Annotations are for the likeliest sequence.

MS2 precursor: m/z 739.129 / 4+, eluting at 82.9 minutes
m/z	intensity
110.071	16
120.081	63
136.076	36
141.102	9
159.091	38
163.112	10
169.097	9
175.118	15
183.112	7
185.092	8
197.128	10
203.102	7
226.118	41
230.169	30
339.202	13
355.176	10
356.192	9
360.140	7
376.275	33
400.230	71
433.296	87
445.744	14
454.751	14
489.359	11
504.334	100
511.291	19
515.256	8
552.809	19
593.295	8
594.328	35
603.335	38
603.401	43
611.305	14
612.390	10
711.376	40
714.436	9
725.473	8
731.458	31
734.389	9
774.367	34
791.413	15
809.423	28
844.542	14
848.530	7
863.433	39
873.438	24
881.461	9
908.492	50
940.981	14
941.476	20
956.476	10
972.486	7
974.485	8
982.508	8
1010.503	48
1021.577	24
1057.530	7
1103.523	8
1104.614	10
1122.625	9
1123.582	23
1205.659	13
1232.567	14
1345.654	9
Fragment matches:
175.118: y1 +R
400.230: y3 +PQ
515.256: y4 +D
711.376: y6 +PV
356.192: y6(2+)
972.486: y8 +NF
611.305: b3 +(tmt)-MYS
774.367: b4 +Y
873.438: b5 +V
974.485: b6 +T
1103.523: b7 +E
1232.567: b8 +E
1345.654: b9 +L
593.295: b3-H2O
956.476: b6-H2O
339.202: internal LPQ
360.140: internal TEE
120.081: Imm-F
136.076: Imm-Y
230.169: whole tag
ID: (tmt)-MYSYVTEELPQLINANFPVDPQR
P(correct): 99%
Modifications: a TMT 6/10/11-plex tag on the N-terminus
Elemental formula: C131[13C]4H206N31[15N]O40S
Calculated monoisotopic mass: 2952.4894 Da
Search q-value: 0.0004
Source protein: S-formylglutathione hydrolase (Esd, Q9R0P3)
Observed mass: 2952.487 Da

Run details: The biological source of the sample is Mus musculus. Recorded for this sample: strain: C57BL/6N; sex: male and female mixed in TMT set. Proteins were cut into peptides with trypsin. Instrument used: Orbitrap Exploris 240. Fragmentation used: HCD.